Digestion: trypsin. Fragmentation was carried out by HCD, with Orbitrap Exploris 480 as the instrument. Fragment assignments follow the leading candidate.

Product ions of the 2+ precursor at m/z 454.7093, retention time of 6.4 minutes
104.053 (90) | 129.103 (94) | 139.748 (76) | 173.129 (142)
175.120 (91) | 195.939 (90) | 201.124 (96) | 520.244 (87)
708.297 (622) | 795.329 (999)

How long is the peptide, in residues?
Peptide length = 8 residues.

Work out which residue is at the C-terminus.
The residue is arginine (R).

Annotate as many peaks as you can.
* 104.053 = M immonium
* 173.129 = a2
* 175.120 = y1
* 201.124 = b2
* 520.244 = y4
* 708.297 = y6
* 795.329 = y7

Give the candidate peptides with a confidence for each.
ISGMESER
Confidence: confident

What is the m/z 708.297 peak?
At m/z 708.297: y6, corresponding to the last 6 residues (GMESER), charge 1+.